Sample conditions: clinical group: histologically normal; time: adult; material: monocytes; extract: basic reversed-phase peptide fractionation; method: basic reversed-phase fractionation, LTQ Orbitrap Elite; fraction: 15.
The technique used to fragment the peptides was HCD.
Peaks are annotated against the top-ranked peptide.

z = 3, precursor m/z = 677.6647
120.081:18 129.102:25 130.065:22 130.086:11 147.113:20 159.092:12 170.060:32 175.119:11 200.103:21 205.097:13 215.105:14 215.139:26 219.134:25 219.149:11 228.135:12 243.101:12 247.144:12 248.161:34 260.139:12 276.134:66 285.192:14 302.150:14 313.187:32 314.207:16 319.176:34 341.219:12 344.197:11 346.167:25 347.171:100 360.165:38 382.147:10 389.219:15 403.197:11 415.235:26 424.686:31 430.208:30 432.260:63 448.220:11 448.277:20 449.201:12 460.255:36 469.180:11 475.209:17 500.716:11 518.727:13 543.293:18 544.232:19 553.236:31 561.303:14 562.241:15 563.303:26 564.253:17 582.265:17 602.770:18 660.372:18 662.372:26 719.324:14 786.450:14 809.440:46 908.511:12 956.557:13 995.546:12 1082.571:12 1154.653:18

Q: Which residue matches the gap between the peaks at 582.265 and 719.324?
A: Gap: 137.059 | Match: histidine (H) | Residue mass: 137.059

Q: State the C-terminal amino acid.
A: K, lysine.

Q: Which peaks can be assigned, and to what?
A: 147.113 [y1 +K], 248.161 [y2 +T], 448.277 [y4 +SL], 563.303 [y5 +D], 662.372 [y6 +V], 809.440 [y7 +F], 908.511 [y8 +V], 995.546 [y9 +S], 1082.571 [y10 +S], 382.147 [b3 +[Carbamyl]-SNH], 469.180 [b4 +S], 582.265 [b5 +L], 719.324 [b6 +H], 360.165 [b6++], 424.686 [b7++ +E], 475.209 [b8++ +T], 518.727 [b9++ +S], 562.241 [b10++ +S], 129.102 [y1-H2O], 130.086 [y1-NH3], 564.253 [b5-H2O], 553.236 [b10-H2O++], 602.770 [b11-H2O++], 449.201 [FVDS internal], 120.081 [imm. F]

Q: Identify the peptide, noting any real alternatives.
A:
1. [Carbamyl]-SNHSLHETSSVFVDSLTK 0.99